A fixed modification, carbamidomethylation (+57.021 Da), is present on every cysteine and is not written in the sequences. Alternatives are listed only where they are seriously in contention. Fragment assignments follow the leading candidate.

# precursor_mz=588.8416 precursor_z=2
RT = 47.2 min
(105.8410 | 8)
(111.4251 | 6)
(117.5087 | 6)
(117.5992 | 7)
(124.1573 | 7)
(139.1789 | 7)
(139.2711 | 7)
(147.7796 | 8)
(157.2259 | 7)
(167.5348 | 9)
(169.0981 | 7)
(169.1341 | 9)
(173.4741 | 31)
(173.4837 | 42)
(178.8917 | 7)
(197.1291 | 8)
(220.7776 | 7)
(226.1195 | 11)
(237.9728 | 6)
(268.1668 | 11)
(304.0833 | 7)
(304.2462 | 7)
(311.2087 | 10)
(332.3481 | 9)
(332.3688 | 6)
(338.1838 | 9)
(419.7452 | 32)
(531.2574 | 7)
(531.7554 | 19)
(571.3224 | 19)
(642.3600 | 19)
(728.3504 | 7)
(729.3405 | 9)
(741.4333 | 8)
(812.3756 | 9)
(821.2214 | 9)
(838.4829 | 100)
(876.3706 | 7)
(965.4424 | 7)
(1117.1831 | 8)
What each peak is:
571.3224 y5
642.3600 y6
741.4333 y7
838.4829 y8
419.7452 y8++
268.1668 b3
226.1195 internal GPA
Potential peptides:
  IGPAPVAPELGR - 90%
Error: +2.0 ppm | Explained intensity: 39% | Bonds covered: 5 of 11 | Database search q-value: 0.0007 | Neutral mass: 1175.669 Da | Residues whose order the peaks leave open: I1-P3, P8-R12

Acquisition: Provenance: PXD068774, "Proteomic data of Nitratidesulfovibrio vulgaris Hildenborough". Species of origin: Nitratidesulfovibrio vulgaris str. Hildenborough. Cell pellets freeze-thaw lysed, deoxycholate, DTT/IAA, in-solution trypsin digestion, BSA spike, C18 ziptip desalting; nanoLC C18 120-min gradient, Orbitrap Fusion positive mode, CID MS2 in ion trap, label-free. The sample: strain: Hildenborough DSM 644; material: whole cell pellet; treatment: no sulfamethoxazole; dose: 0 µM; medium: hydrogen, acetate, sulfate; time: day 31, late stationary phase; extract: tryptic digest of crude extract. The proteins had been digested by trypsin. MS2 spectra: HCD, acquired on Orbitrap Fusion.